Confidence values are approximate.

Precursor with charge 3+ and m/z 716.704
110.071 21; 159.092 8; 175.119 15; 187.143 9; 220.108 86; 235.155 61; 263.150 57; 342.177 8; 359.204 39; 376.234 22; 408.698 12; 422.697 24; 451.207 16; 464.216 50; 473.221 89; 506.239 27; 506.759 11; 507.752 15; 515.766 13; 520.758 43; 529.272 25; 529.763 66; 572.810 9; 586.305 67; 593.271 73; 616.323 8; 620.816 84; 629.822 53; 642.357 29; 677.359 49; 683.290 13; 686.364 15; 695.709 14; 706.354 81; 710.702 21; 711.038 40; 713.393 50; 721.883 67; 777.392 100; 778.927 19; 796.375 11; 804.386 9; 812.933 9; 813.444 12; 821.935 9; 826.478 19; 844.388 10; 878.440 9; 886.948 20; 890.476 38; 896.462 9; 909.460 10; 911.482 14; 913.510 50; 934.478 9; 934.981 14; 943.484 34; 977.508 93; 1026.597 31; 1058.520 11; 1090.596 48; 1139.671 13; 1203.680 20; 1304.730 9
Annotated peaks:
ion	m/z
y1 +R	175.119
y3 +PS	359.204
y4 +M[Oxidation]	506.239
y5 +S	593.271
y6 +L	706.354
y7 +A	777.392
y8 +L	890.476
y9 +S	977.508
y10 +L	1090.596
y11 +L	1203.680
y12 +T	1304.730
y16++	886.948
y17++ +I	943.484
b2 +[Delta:H(2)C(2)]-VH	263.150
b3 +I	376.234
b7	844.388
b7++	422.697
b8++ +T	473.221
b9 +L	1058.520
b9++	529.763
b10++ +L	586.305
b11++ +S	629.822
b12++ +L	686.364
b13++ +A	721.883
b15++ +LS	821.935
y3-NH3	342.177
y5-CH4SO	529.272
y6-CH4SO	642.357
y7-CH4SO	713.393
y8-CH4SO	826.478
y9-CH4SO	913.510
y10-CH4SO	1026.597
y11-CH4SO	1139.671
y17-CH4SO++	911.482
y17-H2O++	934.478
b8-H2O++	464.216
b9-H2O++	520.758
b11-H2O++	620.816
b12-H2O++	677.359
b15-H2O++	812.933
b17-H2O++	934.981
a2	235.155
p-H2O+++	710.702
p-NH3+++	711.038
imm(H)	110.071
Rank 1: [Delta:H(2)C(2)]-VHINGC[Carbamidomethyl]HTLLSLALSM[Oxidation]PSR
Probability: 85%
Alternative assignments: other, probability 15%
Calculated mass: 2147.0980 Da
Intensity explained: 85%
Backbone bonds with an ion: 13 of 18
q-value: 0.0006
Species: Caenorhabditis elegans
Measured neutral mass: 2147.090 Da
Residues whose order the peaks leave open: V1-H2, N4-H7, P17-S18

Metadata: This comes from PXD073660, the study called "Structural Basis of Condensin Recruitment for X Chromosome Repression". The material is from Caenorhabditis elegans. Recorded for this sample: treatment: BS3 cross-linking; dose: 0.5 mM BS3; extract: in-gel trypsin digest of cross-linked bands. The proteins were cleaved with trypsin. Analysis was carried out on Orbitrap Ascend.